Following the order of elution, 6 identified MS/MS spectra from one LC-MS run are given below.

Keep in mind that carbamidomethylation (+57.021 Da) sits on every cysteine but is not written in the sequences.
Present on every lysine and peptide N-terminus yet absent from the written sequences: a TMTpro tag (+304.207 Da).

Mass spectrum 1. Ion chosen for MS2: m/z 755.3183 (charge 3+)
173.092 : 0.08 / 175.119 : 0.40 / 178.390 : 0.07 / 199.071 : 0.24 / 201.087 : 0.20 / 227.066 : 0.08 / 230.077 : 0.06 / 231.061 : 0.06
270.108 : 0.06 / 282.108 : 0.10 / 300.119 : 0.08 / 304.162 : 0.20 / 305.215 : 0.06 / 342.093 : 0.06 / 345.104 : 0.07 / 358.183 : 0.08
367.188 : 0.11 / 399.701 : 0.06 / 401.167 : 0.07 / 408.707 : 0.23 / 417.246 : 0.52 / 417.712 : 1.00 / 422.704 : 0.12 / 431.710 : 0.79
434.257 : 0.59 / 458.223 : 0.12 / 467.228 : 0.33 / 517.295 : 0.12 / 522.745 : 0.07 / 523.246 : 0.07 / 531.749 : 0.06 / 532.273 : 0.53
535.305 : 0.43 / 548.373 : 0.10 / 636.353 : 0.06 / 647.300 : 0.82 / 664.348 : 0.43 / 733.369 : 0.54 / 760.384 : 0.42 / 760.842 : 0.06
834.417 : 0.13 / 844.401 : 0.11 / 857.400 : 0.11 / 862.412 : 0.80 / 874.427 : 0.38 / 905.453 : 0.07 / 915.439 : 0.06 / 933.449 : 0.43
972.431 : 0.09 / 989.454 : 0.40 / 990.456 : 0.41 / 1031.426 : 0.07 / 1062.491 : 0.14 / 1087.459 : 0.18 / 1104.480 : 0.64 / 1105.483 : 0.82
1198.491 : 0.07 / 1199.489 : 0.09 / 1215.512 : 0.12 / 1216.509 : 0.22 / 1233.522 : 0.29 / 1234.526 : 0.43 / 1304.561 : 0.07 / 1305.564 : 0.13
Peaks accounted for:
| m/z | ion |
|---|---|
| 175.12 | y1 +R |
| 304.16 | y2 +E |
| 417.25 | y3 +L |
| 532.27 | y4 +D |
| 647.30 | y5 +D |
| 760.38 | y6 +L |
| 874.43 | y7 +N |
| 989.45 | y8 +D |
| 1104.48 | y9 +D |
| 1233.52 | y10 +E |
| 1304.56 | y11 +A |
| 434.26 | b1 +E |
| 535.31 | b2 +T |
| 664.35 | b3 +E |
| 1031.43 | b6 +S[Phospho]EA |
| 857.40 | y7-NH3 |
| 972.43 | y8-NH3 |
| 1087.46 | y9-NH3 |
| 1215.51 | y10-H2O |
| 517.30 | b2-H2O |
| 733.37 | b4-H3PO4 |
| 862.41 | b5-H3PO4 |
| 933.45 | b6-H3PO4 |
| 1062.49 | b7-H3PO4 |
| 636.35 | a3 |
| 173.09 | internal EA-CO |
| 201.09 | internal EA |
| 230.08 | internal DN |
| 231.06 | internal DD |
| 345.10 | internal DDN |
| 305.22 | tag ion |
| 990.46 | y8 iso1 |
| 1105.48 | y9 iso1 |
| 1234.53 | y10 iso1 |
Sequence: ETES[Phospho]EAEDDNLDDLER
Estimated probability: 99%
Explained intensity: 69% | Cleavages seen: 14 of 15

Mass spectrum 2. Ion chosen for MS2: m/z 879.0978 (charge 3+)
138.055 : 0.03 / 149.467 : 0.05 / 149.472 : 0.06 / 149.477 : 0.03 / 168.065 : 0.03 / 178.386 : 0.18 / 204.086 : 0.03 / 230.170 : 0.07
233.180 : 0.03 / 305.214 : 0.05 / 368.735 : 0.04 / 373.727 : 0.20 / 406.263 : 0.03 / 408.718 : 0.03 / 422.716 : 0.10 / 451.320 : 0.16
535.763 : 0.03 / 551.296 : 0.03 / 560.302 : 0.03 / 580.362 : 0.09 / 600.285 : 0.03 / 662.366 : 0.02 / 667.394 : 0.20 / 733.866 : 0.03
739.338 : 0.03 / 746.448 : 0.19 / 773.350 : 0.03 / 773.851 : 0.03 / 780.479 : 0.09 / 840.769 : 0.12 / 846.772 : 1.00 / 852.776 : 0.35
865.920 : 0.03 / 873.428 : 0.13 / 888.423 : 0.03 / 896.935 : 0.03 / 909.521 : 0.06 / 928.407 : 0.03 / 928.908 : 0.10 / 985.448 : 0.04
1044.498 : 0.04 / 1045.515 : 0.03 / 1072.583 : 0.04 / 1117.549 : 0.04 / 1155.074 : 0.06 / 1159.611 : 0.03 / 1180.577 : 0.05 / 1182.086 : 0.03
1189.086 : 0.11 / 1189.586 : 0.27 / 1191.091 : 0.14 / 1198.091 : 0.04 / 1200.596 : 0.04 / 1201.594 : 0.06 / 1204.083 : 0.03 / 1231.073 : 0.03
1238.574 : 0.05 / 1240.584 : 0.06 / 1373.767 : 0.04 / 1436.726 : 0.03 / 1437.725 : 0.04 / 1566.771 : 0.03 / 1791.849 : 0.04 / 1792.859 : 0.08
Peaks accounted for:
| m/z | ion |
|---|---|
| 451.32 | y1 +K |
| 580.36 | y2 +E |
| 667.39 | y3 +S |
| 780.48 | y4 +I |
| 909.52 | y5 +E |
| 1072.58 | y6 +Y |
| 1159.61 | y7 +S |
| 1436.73 | y10 +GGY |
| 1791.85 | y13 +PEE |
| 406.26 | b1 +T |
| 422.72 | b4++ +TRT[Phospho] |
| 535.76 | b6++ +PE |
| 600.29 | b7++ +E |
| 928.41 | b13++ |
| 746.45 | b4-H3PO4 |
| 373.73 | b4-H3PO4++ |
| 551.30 | b7-H3PO4++ |
| 1238.57 | b8-H2O |
| 773.35 | b11-H2O++ |
| 873.43 | prec-NH3+++ |
| 305.21 | tag ion |
| 773.85 | b11-H2O++ iso1 |
| 1437.73 | y10 iso1 |
| 1792.86 | y13 iso1 |
Sequence: TTRT[Phospho]PEEGGYSYEISEK
Estimated probability: 90%
Runners-up: TT[Phospho]RTPEEGGYSYEISEK (prob. 10%)
The site of the modification is ambiguous.
Explained intensity: 34% | Cleavages seen: 11 of 16

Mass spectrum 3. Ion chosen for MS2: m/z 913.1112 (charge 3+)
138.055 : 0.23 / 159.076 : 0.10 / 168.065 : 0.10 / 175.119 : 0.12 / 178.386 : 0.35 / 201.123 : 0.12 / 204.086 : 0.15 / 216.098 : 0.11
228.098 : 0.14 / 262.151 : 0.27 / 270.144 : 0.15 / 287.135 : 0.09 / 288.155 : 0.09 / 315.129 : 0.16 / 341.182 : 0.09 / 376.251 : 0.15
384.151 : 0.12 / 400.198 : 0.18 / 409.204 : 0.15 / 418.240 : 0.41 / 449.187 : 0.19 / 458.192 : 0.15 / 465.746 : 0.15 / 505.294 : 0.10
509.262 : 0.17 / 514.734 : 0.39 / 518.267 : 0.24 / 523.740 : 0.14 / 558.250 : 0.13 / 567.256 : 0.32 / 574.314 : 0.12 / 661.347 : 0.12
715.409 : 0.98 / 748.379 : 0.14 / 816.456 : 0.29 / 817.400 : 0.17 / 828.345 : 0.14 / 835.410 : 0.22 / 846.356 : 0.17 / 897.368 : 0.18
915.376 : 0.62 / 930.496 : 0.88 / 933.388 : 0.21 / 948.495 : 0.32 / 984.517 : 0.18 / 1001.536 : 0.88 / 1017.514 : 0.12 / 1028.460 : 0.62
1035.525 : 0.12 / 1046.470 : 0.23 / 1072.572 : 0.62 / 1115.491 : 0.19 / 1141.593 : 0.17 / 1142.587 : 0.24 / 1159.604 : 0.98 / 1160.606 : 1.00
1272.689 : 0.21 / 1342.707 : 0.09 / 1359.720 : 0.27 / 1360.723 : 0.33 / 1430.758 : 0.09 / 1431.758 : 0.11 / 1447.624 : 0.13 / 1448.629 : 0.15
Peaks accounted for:
| m/z | ion |
|---|---|
| 175.12 | y1 +R |
| 262.15 | y2 +S |
| 418.24 | y4 +GV |
| 715.41 | y7 +PTV |
| 816.46 | y8 +T |
| 930.50 | y9 +N |
| 1001.54 | y10 +A |
| 1072.57 | y11 +A |
| 1159.60 | y12 +S |
| 1272.69 | y13 +L |
| 1359.72 | y14 +S |
| 1430.76 | y15 +A |
| 376.25 | b1 +A |
| 505.29 | b2 +E |
| 846.36 | b5 +S[Phospho]SS |
| 933.39 | b6 +S |
| 1046.47 | b7 +I |
| 984.52 | y10-NH3 |
| 1141.59 | y12-H2O |
| 1142.59 | y12-NH3 |
| 574.31 | b3-H3PO4 |
| 661.35 | b4-H3PO4 |
| 748.38 | b5-H3PO4 |
| 828.35 | b5-H2O |
| 835.41 | b6-H3PO4 |
| 915.38 | b6-H2O |
| 948.50 | b7-H3PO4 |
| 1028.46 | b7-H2O |
| 1035.53 | b8-H3PO4 |
| 1115.49 | b8-H2O |
| 1447.62 | b12-H2O |
| 159.08 | internal SA |
| 201.12 | internal SI |
| 216.10 | internal NT |
| 270.14 | internal SSI-H2O |
| 287.14 | internal ANT |
| 288.16 | internal SSI |
| 1160.61 | y12 iso1 |
| 1360.72 | y14 iso1 |
| 1431.76 | y15 iso1 |
| 1448.63 | b12-H2O iso1 |
Sequence: AES[Phospho]SSSISSSASLSAANTPTVGVSR
Estimated probability: 95%
Explained intensity: 75% | Cleavages seen: 17 of 24

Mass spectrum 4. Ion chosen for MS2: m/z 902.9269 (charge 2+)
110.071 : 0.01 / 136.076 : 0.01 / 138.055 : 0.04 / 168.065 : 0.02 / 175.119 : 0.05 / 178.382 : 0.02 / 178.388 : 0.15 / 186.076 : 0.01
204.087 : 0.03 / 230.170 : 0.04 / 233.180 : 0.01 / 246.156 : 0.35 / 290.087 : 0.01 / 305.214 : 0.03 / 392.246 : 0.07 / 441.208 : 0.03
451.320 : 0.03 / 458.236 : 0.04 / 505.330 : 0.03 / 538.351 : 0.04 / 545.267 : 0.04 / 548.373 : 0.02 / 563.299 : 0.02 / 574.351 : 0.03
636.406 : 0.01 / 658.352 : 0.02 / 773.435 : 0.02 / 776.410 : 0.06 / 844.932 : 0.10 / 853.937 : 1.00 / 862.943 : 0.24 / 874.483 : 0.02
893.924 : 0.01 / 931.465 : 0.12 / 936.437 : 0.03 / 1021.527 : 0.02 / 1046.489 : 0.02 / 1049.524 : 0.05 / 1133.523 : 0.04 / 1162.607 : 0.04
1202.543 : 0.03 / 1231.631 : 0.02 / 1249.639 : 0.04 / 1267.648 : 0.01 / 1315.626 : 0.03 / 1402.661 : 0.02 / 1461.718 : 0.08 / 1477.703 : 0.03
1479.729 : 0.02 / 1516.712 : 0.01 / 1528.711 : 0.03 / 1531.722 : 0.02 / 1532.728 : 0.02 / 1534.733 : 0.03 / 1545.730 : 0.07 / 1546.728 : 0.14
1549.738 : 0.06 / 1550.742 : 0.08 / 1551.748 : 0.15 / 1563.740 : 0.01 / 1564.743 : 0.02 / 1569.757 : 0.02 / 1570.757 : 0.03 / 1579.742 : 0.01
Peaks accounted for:
| m/z | ion |
|---|---|
| 175.12 | y1 +R |
| 246.16 | y2 +A |
| 458.24 | y4 +PD |
| 545.27 | y5 +S |
| 658.35 | y6 +L |
| 931.47 | y8 +CI |
| 1046.49 | y9 +D |
| 1133.52 | y10 +S |
| 392.25 | b1 +S |
| 505.33 | b2 +L |
| 441.21 | y4-NH3 |
| 1202.54 | y11-H3PO4 |
| 1315.63 | y12-H3PO4 |
| 574.35 | b3-H3PO4 |
| 776.41 | b5-H3PO4 |
| 936.44 | b6-H3PO4 |
| 1049.52 | b7-H3PO4 |
| 1162.61 | b8-H3PO4 |
| 1249.64 | b9-H3PO4 |
| 1461.72 | b11-H3PO4 |
| 853.94 | prec-H3PO4++ |
| 893.92 | prec-H2O++ |
| 305.21 | tag ion |
Sequence: SLS[Phospho]SDCILSPDAR
Estimated probability: 95%
Explained intensity: 57% | Cleavages seen: 10 of 12

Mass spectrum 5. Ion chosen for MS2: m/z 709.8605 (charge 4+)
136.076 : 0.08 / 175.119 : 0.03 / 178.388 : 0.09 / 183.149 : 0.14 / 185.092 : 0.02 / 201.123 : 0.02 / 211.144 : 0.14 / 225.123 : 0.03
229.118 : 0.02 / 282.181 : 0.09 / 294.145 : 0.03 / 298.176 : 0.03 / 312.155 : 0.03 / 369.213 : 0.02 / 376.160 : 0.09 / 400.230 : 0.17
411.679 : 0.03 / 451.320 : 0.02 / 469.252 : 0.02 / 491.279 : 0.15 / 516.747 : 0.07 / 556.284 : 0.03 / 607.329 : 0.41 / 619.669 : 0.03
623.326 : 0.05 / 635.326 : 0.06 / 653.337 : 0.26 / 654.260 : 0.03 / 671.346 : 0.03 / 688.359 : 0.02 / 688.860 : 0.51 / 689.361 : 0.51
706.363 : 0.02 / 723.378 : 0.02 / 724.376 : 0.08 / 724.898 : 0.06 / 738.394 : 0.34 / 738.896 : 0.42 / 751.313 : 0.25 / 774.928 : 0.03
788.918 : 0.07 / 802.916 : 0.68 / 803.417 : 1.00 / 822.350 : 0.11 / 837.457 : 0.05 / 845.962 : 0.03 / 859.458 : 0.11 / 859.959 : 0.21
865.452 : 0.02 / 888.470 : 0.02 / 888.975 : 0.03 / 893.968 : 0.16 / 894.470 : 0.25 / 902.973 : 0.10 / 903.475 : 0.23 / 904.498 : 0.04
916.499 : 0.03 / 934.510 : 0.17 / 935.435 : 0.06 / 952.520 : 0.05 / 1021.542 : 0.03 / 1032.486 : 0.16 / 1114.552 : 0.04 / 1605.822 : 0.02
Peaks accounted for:
| m/z | ion |
|---|---|
| 175.12 | y1 +R |
| 400.23 | y3 +PQ |
| 654.26 | y5 +SS[Phospho] |
| 751.31 | y6 +P |
| 376.16 | y6++ |
| 822.35 | y7 +A |
| 411.68 | y7++ |
| 935.44 | y8 +L |
| 1032.49 | y9 +P |
| 516.75 | y9++ |
| 491.28 | b2 +AD |
| 607.33 | b9++ |
| 688.86 | b10++ +Y |
| 738.39 | b11++ +V |
| 802.92 | b12++ +E |
| 859.46 | b13++ +L |
| 902.97 | b14++ +S |
| 469.25 | y4-H3PO4 |
| 556.28 | y5-H3PO4 |
| 653.34 | y6-H3PO4 |
| 724.38 | y7-H3PO4 |
| 837.46 | y8-H3PO4 |
| 934.51 | y9-H3PO4 |
| 1021.54 | y10-H3PO4 |
| 893.97 | b14-H2O++ |
| 183.15 | internal PL-CO |
| 185.09 | internal PS |
| 201.12 | internal SL |
| 211.14 | internal PL |
| 229.12 | internal LD |
| 282.18 | internal PLA |
| 298.18 | internal PSL |
| 369.21 | internal SPLA |
| 136.08 | Imm-Y |
| 689.36 | b10++ iso1 |
| 738.90 | b11++ iso1 |
| 803.42 | b12++ iso1 |
| 859.96 | b13++ iso1 |
| 894.47 | b14-H2O++ iso1 |
Sequence: ADGPRPSLDYVELSPLAPSS[Phospho]PQR
Estimated probability: 90%
Runners-up: ADGPRPSLDYVELSPLAPS[Phospho]SPQR (prob. 5%)
The site of the modification is ambiguous.
Explained intensity: 86% | Cleavages seen: 13 of 22

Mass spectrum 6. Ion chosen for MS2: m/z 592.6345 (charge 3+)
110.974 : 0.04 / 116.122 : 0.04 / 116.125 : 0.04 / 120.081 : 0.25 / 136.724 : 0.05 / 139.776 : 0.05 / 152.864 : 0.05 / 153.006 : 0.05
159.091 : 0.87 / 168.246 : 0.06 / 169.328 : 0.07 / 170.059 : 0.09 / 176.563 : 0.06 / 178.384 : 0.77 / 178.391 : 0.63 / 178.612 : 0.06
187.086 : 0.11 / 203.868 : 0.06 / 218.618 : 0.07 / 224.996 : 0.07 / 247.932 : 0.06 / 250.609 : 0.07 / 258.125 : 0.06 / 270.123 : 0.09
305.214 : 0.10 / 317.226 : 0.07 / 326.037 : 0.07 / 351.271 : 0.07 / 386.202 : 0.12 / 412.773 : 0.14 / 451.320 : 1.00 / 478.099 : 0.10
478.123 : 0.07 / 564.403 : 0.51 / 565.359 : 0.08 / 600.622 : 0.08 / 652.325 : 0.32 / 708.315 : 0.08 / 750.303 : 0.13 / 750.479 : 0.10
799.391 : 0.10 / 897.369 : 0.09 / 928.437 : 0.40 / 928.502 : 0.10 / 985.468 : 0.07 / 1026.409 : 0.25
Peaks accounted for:
| m/z | ion |
|---|---|
| 451.32 | y1 +K |
| 564.40 | y2 +L |
| 750.48 | y3 +W |
| 750.30 | b3 +YS[Phospho]D |
| 897.37 | b4 +F |
| 1026.41 | b5 +E |
| 652.33 | b3-H3PO4 |
| 799.39 | b4-H3PO4 |
| 928.44 | b5-H3PO4 |
| 120.08 | Imm-F |
| 159.09 | Imm-W |
| 305.21 | tag ion |
Sequence: YS[Phospho]DFEWLK
Estimated probability: 85%
Runners-up: something else (prob. 15%)
Explained intensity: 53% | Cleavages seen: 5 of 7

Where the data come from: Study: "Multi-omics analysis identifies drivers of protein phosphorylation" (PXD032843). Source organism: Mus musculus. Conditions of this sample: strain: Collaborative Cross strains (mixed in multiplex); material: kidney; treatment: fasted 6 hours; extract: Fe-NTA phosphopeptide enrichment; multiplexed samples: male and female mice of 58 Collaborative Cross strains plus pooled reference. The digest was prepared with trypsin. Which fragmentation method? HCD.